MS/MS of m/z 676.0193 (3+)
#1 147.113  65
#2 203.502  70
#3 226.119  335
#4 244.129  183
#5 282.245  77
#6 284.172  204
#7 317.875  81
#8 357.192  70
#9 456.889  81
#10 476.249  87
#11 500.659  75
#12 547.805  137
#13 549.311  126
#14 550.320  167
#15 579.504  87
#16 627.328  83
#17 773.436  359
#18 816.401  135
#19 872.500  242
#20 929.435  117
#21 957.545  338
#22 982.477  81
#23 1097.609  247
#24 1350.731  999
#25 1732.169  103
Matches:
  M[Oxidation]PLTNLENPQVYNVIHK - 90%
Theoretical neutral mass: 2025.0353 Da
Mass error: +0.4 ppm
Intensity explained: 32%
Source protein: Iron complex outermembrane recepter protein (SAMN05444388_10524, A0A1M5NJI6)
Location: 135-151
Organism: Flavobacterium johnsoniae
Residues the ladder does not order: M1-N8, P9-Q10, Y12-I15
Ions assigned:
#1 147.113  65 <y1>
#2 203.502  70 <none>
#3 226.119  335 <none>
#4 244.129  183 <none>
#5 282.245  77 <none>
#6 284.172  204 <y2>
#7 317.875  81 <none>
#8 357.192  70 <none>
#9 456.889  81 <none>
#10 476.249  87 <int(VYNV)>
#11 500.659  75 <none>
#12 547.805  137 <none>
#13 549.311  126 <y9 2+>
#14 550.320  167 <none>
#15 579.504  87 <none>
#16 627.328  83 <none>
#17 773.436  359 <y6>
#18 816.401  135 <none>
#19 872.500  242 <y7>
#20 929.435  117 <b8>
#21 957.545  338 <none>
#22 982.477  81 <none>
#23 1097.609  247 <y9>
#24 1350.731  999 <none>
#25 1732.169  103 <none>

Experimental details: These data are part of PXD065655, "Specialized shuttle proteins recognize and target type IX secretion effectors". Species of origin: Flavobacterium johnsoniae. Sample conditions: strain: CJ1827 (streptomycin-resistant derivative of ATCC 17061); material: cell lysate; medium: Casitone Yeast Extract (CYE); extract: anti-GFP co-immunoprecipitation after DSSO cross-linking. Digestion enzyme: trypsin. The instrument in this experiment was Q Exactive Plus. These are deconvoluted peaks, so an ion of higher charge, the precursor included, can appear at its 1+ m/z.